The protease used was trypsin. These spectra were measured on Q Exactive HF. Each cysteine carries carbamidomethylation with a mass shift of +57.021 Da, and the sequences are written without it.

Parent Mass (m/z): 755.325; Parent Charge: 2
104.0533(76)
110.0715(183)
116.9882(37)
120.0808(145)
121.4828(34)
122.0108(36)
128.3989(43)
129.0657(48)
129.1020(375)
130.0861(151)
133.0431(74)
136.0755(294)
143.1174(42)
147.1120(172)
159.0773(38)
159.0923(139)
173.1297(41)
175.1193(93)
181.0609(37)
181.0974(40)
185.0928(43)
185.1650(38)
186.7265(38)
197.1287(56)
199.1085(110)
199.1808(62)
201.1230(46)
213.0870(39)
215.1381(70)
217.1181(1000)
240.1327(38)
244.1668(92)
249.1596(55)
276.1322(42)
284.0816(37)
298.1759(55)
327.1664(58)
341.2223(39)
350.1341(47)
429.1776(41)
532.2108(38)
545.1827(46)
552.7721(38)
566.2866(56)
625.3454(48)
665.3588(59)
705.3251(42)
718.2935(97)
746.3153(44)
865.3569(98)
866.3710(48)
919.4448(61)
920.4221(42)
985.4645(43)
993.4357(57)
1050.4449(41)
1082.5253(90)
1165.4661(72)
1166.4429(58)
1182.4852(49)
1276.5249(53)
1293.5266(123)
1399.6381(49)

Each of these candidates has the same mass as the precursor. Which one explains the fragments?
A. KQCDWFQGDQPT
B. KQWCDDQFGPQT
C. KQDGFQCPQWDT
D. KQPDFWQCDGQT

Final answer: A, KQCDWFQGDQPT.

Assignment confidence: 99%
Identified fragments: 120.08 is imm F | 133.04 is imm C(cam) | 159.09 is imm W | 199.11 is y2-H2O | 217.12 is y2 | 240.13 is b2-NH3 | 327.17 is y3-H2O | 532.21 is b4 | 718.29 is b5 | 746.32 is p-H2O²⁺ | 865.36 is b6 | 993.44 is b7 | 1050.44 is b8 | 1165.47 is b9 | 1276.52 is b10-NH3 | 1293.53 is b10